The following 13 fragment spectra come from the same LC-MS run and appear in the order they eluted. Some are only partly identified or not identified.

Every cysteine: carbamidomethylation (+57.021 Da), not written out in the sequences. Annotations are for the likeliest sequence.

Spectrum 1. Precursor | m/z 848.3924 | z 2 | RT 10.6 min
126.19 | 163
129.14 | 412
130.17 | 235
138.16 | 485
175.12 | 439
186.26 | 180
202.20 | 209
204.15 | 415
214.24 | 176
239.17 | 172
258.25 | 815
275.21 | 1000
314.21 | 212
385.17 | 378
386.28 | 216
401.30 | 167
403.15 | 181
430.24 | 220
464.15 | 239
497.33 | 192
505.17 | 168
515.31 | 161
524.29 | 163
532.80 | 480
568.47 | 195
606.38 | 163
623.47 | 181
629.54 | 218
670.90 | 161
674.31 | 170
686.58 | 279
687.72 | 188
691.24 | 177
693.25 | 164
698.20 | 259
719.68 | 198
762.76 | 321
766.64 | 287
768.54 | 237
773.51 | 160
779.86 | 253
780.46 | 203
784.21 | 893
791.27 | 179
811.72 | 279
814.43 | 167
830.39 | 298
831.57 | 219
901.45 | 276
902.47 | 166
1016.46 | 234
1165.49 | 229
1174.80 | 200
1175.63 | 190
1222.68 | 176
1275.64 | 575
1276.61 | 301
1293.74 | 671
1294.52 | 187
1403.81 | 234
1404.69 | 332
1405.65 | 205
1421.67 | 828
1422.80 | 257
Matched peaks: -
Possible identities: no reliable match

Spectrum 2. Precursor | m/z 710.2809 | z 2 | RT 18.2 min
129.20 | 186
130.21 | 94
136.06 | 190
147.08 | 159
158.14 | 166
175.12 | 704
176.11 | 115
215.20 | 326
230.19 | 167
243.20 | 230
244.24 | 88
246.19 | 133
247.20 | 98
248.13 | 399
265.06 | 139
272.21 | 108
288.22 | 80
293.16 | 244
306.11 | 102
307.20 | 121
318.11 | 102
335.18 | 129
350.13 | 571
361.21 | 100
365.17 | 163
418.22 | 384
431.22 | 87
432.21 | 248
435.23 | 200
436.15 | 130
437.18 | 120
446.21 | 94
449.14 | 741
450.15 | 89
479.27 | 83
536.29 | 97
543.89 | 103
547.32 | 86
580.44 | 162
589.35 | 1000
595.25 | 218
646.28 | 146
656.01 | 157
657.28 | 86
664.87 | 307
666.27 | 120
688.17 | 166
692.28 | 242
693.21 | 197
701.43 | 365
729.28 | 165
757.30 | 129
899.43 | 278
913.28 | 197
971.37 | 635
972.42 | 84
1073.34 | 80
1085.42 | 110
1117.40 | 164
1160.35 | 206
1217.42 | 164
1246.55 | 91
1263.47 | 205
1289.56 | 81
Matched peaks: -
Possible identities: no reliable match

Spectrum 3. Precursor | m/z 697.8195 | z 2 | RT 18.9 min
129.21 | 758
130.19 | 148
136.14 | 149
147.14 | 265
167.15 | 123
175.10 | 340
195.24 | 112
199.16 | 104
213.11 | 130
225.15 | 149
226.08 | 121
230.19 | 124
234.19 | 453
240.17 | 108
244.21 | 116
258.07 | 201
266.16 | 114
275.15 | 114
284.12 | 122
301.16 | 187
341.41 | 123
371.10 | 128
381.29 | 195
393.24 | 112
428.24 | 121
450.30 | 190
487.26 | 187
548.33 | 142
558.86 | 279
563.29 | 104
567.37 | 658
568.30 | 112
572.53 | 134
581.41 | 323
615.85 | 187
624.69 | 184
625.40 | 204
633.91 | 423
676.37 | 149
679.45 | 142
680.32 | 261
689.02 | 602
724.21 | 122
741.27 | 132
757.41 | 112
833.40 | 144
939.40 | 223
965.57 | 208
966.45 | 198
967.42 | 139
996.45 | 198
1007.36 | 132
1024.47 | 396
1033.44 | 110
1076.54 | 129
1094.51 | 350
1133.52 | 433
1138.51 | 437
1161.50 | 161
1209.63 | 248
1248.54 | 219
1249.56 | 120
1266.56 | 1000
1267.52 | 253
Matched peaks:
147.14,y1
234.19,y2
428.24,y4
965.57,y8
1094.51,y9
1209.63,y10
1266.56,y11
633.91,y11²⁺
301.16,b3
741.27,b6
1024.47,b9
1161.50,b10
581.41,b10²⁺
1248.54,b11
129.21,y1-H2O
1076.54,y9-H2O
284.12,b3-NH3
724.21,b6-NH3
1007.36,b9-NH3
996.45,a9
371.10,y3 or b6²⁺
689.02,p-H2O²⁺
1267.52,y11 iso1
Possible identities: {"KGDECELLGHSK + a sodium ion in place of a proton (+21.982 Da) (site open)": "fairly confident"}

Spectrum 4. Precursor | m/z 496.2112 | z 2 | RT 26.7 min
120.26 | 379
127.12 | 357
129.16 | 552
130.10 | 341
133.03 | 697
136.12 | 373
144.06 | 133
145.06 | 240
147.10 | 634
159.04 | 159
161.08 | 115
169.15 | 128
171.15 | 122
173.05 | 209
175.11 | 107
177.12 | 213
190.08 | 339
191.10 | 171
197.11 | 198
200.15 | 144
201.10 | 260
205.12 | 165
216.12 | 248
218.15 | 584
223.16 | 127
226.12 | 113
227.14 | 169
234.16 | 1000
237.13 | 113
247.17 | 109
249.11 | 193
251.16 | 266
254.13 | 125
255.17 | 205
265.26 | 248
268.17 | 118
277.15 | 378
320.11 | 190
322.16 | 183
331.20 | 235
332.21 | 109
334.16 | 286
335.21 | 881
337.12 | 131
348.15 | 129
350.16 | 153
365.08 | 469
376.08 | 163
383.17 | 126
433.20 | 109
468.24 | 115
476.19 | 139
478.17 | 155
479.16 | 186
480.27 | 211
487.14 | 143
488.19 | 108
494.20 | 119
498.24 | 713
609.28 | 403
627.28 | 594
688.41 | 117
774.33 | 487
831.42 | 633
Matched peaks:
147.10,y1
234.16,y2
335.21,y3
498.24,y4
627.28,y5
774.33,y6
831.42,y7
218.15,b2
365.08,b3
494.20,b4
129.16,y1-H2O
216.12,y2-H2O
480.27,y4-H2O
476.19,b4-H2O
133.03,a1
190.08,a2
337.12,a3
487.14,p-H2O²⁺
120.26,imm(F)
136.12,imm(Y)
Possible identities: {"CGFEYTSK": "confident"}

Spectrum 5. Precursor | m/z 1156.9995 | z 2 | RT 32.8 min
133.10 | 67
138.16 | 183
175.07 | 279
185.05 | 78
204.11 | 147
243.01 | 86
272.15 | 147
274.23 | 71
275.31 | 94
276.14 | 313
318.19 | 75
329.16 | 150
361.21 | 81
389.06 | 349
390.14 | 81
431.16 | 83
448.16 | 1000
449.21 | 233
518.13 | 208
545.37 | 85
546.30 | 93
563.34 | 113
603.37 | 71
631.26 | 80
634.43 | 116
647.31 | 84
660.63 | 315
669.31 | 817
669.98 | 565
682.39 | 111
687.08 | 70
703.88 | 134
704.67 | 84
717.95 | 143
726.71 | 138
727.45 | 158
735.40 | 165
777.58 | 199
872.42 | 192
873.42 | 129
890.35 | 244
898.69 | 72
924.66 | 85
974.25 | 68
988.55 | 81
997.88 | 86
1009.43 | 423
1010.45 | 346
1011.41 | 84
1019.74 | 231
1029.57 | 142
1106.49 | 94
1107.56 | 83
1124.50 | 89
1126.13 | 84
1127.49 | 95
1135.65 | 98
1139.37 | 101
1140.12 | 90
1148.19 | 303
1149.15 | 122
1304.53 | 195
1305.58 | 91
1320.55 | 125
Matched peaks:
175.07,y1
448.16,y3
563.34,y4
735.40,y6
872.42,y7
1009.43,y8
1124.50,y9
669.31,y11²⁺
726.71,y12²⁺
777.58,y13²⁺
898.69,y15²⁺
1019.74,y17²⁺
276.14,b2
389.06,b3
518.13,b4
631.26,b5
1304.53,b11
318.19,y2-NH3
431.16,y3-NH3
546.30,y4-NH3
1106.49,y9-H2O
1320.55,y11-NH3
717.95,y12-H2O²⁺
133.10,a1
361.21,a3
603.37,a5
1148.19,p-H2O²⁺
390.14,b3 iso1
449.21,y3 iso1
873.42,y7 iso1
1010.45,y8 iso1
1107.56,y9-H2O iso1
1305.58,b11 iso1
Possible identities: {"CDLELETN(deam)GRDHHTADLCR": "fairly confident"}

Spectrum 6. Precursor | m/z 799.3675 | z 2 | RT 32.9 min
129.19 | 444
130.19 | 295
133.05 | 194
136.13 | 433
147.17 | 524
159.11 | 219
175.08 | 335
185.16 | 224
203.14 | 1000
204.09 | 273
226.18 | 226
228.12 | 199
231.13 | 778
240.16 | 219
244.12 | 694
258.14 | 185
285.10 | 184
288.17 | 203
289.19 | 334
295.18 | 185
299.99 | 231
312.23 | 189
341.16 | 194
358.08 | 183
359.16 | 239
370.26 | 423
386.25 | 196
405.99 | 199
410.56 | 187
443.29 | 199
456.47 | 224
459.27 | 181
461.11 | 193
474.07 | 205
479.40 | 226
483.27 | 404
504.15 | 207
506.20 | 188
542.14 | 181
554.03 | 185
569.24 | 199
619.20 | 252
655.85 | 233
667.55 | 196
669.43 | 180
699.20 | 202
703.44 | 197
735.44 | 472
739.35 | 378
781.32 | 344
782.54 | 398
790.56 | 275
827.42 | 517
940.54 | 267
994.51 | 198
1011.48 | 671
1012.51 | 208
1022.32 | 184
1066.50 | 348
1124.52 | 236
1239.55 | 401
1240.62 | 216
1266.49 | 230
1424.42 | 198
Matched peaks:
147.17,y1
669.43,y6
827.42,y8
940.54,y9
1011.48,y10
506.20,y10²⁺
1124.52,y11
1239.55,y12
231.13,b2
359.16,b3
474.07,b4
1066.50,b10
1266.49,b12
129.19,y1-H2O
258.14,y2-NH3
443.29,y4-H2O
994.51,y10-NH3
341.16,b3-H2O
569.24,b5-H2O
203.14,a2
790.56,p-H2O²⁺
1012.51,y10 iso1
1240.62,y12 iso1
Possible identities: {"TEQDLALGTDAEGQK, carrying a sodium ion in place of a proton (+21.982 Da) at an undetermined site": "fairly confident"}

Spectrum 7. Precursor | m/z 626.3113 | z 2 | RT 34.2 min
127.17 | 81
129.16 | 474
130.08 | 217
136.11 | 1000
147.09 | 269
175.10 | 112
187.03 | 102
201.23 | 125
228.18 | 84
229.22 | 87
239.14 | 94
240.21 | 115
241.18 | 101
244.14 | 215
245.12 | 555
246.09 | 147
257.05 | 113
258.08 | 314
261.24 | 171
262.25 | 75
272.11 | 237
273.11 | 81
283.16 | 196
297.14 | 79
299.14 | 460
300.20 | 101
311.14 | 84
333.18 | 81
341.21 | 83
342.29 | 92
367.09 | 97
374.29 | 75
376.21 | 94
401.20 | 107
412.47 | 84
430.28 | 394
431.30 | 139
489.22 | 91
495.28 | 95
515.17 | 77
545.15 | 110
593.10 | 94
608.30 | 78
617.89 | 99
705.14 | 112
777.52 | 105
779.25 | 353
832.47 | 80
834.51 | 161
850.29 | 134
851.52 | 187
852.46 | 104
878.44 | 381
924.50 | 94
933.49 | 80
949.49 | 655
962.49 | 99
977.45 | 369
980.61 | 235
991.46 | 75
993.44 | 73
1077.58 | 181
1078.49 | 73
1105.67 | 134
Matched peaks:
147.09,y1
374.29,y3
851.52,y7
980.61,y8
272.11,b3
401.20,b4
515.17,b5
779.25,b7
878.44,b8
977.45,b9
1105.67,b10
129.16,y1-H2O
962.49,y8-H2O
244.14,a3
1077.58,a10
852.46,y7 iso1
Possible identities: {"GDVENIEVVQK + a sodium ion in place of a proton (+21.982 Da) (site open)": "fairly confident"}

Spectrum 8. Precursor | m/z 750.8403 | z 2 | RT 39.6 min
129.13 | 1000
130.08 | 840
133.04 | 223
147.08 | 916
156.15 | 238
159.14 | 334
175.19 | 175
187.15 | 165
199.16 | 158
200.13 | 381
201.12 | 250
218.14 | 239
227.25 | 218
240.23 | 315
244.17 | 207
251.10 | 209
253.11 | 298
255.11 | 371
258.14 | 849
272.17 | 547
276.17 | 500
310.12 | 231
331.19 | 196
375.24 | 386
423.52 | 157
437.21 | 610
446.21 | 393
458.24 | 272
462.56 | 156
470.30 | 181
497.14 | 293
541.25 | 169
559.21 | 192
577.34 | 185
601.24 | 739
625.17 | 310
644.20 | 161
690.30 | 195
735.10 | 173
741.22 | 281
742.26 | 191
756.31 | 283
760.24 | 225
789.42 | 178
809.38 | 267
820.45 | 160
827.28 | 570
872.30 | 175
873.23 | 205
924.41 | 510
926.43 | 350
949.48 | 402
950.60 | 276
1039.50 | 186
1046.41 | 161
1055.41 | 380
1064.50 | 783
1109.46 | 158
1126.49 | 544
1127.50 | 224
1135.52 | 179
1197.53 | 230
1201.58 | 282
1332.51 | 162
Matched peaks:
147.08,y1
276.17,y2
375.24,y3
446.21,y4
577.34,y5
820.45,y7
949.48,y8
1064.50,y9
1201.58,y10
601.24,y10²⁺
437.21,b3
924.41,b7
1055.41,b8
1126.49,b9
129.13,y1-H2O
258.14,y2-H2O
1109.46,b9-NH3
272.17,a2
1197.53,a10
950.60,y8 iso1
1127.50,b9 iso1
Possible identities: {"WLHN(deam)EDQMAVEK": "fairly confident"}

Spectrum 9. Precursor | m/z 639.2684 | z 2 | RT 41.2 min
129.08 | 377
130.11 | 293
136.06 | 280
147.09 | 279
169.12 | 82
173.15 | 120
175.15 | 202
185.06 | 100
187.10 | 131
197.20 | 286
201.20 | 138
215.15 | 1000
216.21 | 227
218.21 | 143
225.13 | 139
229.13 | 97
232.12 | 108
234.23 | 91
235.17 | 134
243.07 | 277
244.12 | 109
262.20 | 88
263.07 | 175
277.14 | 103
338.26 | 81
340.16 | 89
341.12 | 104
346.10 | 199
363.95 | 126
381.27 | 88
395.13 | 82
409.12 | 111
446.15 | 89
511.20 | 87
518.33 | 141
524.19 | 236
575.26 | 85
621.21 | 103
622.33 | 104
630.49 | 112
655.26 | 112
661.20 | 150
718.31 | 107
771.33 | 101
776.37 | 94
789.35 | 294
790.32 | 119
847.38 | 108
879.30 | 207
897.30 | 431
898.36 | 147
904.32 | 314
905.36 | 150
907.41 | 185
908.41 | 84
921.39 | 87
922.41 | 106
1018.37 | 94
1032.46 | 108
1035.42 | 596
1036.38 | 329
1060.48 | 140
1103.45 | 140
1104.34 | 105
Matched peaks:
147.09,y1
218.21,y2
381.27,y3
718.31,y6
789.35,y7
904.32,y8
1035.42,y9
243.07,b2
897.30,b8
1060.48,b9
129.08,y1-H2O
771.33,y7-H2O
1018.37,y9-NH3
225.13,b2-H2O
879.30,b8-H2O
215.15,a2
346.10,a3
1103.45,a10
518.33,y4 or y9²⁺
630.49,p-H2O²⁺
136.06,imm(Y)
790.32,y7 iso1
898.36,b8 iso1
905.36,y8 iso1
1036.38,y9 iso1
Possible identities: {"EIMDAAEDYAK plus a sodium ion in place of a proton (+21.982 Da), site not determined": "fairly confident"}

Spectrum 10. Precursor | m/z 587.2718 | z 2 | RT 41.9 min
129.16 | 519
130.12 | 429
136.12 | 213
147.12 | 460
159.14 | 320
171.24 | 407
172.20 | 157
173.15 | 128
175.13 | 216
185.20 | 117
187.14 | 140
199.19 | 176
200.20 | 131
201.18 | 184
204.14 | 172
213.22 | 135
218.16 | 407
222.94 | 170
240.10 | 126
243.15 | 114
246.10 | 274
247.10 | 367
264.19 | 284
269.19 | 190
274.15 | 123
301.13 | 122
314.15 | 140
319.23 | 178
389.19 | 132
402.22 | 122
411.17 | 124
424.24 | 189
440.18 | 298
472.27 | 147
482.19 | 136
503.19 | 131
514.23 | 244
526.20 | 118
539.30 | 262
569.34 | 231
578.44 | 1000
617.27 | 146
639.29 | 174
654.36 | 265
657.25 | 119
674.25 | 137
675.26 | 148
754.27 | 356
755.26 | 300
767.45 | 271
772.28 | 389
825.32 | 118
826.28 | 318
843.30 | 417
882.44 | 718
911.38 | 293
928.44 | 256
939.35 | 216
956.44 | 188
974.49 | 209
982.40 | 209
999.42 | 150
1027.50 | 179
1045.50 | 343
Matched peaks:
147.12,y1
218.16,y2
402.22,y4
539.30,y5
654.36,y6
767.45,y7
882.44,y8
1045.50,y9
772.28,b6
843.30,b7
956.44,b8
129.16,y1-H2O
201.18,y2-NH3
274.15,b2-H2O
389.19,b3-H2O
503.19,b4-NH3
617.27,b5-H2O
754.27,b6-H2O
825.32,b7-H2O
826.28,b7-NH3
939.35,b8-NH3
264.19,a2
928.44,a8
999.42,a9
1027.50,b9 or y9-H2O
578.44,p-H2O²⁺
136.12,imm(Y)
Possible identities: {"QYDIDDAIAK plus a sodium ion in place of a proton (+21.982 Da), site not determined": "fairly confident"}

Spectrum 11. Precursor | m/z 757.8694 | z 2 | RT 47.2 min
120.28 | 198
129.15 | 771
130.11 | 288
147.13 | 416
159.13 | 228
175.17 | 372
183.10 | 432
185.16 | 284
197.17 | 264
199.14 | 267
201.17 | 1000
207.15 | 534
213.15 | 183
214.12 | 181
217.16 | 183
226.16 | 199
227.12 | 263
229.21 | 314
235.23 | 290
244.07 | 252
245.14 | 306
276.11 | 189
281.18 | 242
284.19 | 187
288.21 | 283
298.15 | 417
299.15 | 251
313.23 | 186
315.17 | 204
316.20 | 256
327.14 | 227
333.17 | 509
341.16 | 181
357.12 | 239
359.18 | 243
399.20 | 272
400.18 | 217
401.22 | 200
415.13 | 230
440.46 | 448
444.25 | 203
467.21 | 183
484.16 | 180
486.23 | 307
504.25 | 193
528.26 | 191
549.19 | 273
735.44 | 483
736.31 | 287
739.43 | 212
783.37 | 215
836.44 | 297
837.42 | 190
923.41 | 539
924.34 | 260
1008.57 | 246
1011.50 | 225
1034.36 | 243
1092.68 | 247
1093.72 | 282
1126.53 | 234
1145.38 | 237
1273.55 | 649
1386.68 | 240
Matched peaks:
147.13,y1
783.37,y7
1011.50,y9
1126.53,y10
1273.55,y11
1386.68,y12
504.25,b4
129.15,y1-H2O
415.13,y4-NH3
486.23,b4-H2O
120.28,imm(F)
Possible identities: {"KIFDIDEAEEGVK plus a sodium ion in place of a proton (+21.982 Da), site not determined": "fairly confident"}

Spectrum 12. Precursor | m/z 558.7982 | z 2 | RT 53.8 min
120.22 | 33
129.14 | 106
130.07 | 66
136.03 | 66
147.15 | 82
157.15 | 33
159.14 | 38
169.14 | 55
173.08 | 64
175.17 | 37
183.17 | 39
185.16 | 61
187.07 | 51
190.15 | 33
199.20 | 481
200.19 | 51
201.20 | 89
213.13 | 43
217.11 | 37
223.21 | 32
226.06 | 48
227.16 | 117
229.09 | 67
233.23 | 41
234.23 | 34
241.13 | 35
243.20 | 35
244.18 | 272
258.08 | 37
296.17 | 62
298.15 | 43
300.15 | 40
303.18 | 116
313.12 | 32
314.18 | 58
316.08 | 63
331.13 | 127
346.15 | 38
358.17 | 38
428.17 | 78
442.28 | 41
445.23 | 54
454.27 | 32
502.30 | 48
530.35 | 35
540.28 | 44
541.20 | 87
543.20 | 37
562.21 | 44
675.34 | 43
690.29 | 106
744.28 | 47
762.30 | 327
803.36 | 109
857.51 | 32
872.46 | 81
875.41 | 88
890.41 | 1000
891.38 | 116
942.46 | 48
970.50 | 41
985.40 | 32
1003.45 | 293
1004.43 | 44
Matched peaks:
147.15,y1
298.15,y2
543.20,y5
690.29,y6
803.36,y7
890.41,y8
1003.45,y9
502.30,y9²⁺
227.16,b2
314.18,b3
970.50,b9
129.14,y1-H2O
872.46,y8-H2O
985.40,y9-H2O
296.17,b3-H2O
199.20,a2
942.46,a9
891.38,y8 iso1
1004.43,y9 iso1
Possible identities: {"IISIFSGTEK with a sodium ion in place of a proton (+21.982 Da) (unlocalised)": "fairly confident"}

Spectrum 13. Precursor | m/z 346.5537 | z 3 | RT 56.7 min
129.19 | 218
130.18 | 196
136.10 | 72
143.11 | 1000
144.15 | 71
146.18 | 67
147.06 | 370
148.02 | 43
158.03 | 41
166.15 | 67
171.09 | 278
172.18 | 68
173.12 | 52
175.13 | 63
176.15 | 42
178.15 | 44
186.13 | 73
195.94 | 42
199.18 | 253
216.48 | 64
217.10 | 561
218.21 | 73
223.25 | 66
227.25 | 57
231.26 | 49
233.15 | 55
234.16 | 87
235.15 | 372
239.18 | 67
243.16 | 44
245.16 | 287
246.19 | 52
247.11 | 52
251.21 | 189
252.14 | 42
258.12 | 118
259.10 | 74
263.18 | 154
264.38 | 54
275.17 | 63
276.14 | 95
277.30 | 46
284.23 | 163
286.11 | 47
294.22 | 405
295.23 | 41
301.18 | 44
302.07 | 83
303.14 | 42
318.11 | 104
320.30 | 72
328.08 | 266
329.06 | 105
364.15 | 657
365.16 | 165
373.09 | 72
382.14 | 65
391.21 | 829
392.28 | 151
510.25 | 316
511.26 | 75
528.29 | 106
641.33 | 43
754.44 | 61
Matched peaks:
147.06,y1
294.22,y2
391.21,y3
528.29,y4
641.33,y5
754.44,y6
171.09,b2
284.23,b3
199.18,b4²⁺
510.25,b5
276.14,y2-H2O
143.11,a2
392.28,y3 iso1
Possible identities: {"LGLLLHPFK": "confident"}

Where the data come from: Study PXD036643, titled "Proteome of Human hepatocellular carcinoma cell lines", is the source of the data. Sample source (organism): Homo sapiens. The proteins underwent trypsin digestion. Mass spectrometer: Q Exactive HF. Fragmentation method: HCD. The fragment scans are low resolution (about ±0.5 m/z).